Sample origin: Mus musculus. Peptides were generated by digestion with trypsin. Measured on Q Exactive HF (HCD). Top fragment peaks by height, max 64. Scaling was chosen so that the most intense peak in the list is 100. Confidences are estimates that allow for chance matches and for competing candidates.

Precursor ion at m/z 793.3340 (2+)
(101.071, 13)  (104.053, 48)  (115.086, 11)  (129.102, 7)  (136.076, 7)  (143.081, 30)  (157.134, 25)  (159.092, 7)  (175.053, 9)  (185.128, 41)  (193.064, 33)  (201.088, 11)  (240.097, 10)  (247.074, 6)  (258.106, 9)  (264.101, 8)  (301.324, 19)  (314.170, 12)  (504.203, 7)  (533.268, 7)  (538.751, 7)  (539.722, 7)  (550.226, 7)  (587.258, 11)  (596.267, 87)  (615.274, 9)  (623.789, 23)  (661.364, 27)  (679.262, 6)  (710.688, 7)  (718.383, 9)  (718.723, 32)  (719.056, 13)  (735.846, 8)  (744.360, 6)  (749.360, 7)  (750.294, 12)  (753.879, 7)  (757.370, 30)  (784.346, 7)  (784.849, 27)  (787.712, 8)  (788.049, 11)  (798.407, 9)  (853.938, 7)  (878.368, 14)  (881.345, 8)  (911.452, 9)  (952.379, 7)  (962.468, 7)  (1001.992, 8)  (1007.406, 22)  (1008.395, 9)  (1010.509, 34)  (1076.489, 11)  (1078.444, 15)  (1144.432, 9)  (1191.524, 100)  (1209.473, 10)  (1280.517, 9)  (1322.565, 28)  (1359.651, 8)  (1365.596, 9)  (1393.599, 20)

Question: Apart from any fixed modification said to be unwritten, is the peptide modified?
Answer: No reportable modification.

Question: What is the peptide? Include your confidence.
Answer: LAEQAERYDDMAAC, very high, 99%

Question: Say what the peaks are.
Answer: 1191.524 -> b10, 596.267 -> b10++, 104.053 -> Imm-M, 185.128 -> b2, 193.064 -> y2, 143.081 -> int(AA), 1322.565 -> b11, 157.134 -> a2, 1393.599 -> b12, 101.071 -> Imm-Q, 314.170 -> b3, 201.088 -> int(AE), 115.086 -> int(AA-CO), 1076.489 -> b9, 587.258 -> b10-H2O++, 240.097 -> int(EQ-H2O), 1144.432 -> y10, 798.407 -> b7, 175.053 -> y2-H2O, 258.106 -> int(EQ), 264.101 -> y3, 538.751 -> b9++, 136.076 -> Imm-Y, 550.226 -> int(RYDD), 247.074 -> int(DM)

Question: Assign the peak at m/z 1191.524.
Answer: Ion: b10. m/z: 1191.524. Corresponds to the first 10 residues (LAEQAERYDD), charge 1+.

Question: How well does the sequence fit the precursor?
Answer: Theory gives m/z 793.3347; the error is then -0.9 ppm.

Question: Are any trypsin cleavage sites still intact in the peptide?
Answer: 1 missed, following R7.